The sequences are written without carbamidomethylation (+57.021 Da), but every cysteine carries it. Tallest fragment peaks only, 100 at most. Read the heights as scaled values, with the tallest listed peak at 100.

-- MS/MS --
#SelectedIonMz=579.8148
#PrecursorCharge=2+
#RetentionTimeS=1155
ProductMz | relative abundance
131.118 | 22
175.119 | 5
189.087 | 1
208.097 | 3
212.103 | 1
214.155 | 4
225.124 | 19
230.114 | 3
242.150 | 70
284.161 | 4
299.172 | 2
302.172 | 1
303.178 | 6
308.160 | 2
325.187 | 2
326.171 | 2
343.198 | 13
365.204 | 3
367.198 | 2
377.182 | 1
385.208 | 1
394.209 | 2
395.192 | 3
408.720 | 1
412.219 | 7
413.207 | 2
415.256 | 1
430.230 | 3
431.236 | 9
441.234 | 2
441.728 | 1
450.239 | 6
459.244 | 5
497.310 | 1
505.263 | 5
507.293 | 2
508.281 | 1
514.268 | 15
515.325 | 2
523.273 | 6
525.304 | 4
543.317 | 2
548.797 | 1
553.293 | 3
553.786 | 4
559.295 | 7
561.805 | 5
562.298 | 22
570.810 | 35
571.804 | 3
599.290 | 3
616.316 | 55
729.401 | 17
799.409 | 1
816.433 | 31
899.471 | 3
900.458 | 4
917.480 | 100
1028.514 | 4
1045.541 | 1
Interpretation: LQTSLGQQQR
Reliability: 99%
Mods: none | Molecular formula: C47H83N17O17 | Calculated monoisotopic mass: 1157.6153 Da | Precursor error: -0.2 ppm | Bond coverage: 9 of 9 | Observed mass: 1157.615 Da | Order not shown by the fragments: none
Labelled peaks:
175.119: y1
303.178: y2
431.236: y3
559.295: y4
616.316: y5
729.401: y6
365.204: y6²⁺
816.433: y7
408.720: y7²⁺
917.480: y8
459.244: y8²⁺
1045.541: y9
523.273: y9²⁺
242.150: b2
343.198: b3
430.230: b4
543.317: b5
599.290: y5-NH3
799.409: y7-NH3
899.471: y8-H2O
900.458: y8-NH3
450.239: y8-H2O²⁺
1028.514: y9-NH3
514.268: y9-H2O²⁺
225.124: b2-NH3
325.187: b3-H2O
326.171: b3-NH3
412.219: b4-H2O
413.207: b4-NH3
525.304: b5-H2O
214.155: a2
570.810: prec-H2O²⁺
189.087: TS internal
212.103: QT-H2O internal
230.114: QT internal
284.161: TSL-H2O internal
299.172: LGQ internal
302.172: TSL internal

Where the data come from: Fragmentation type: HCD. These are synthetic peptides, not a digest.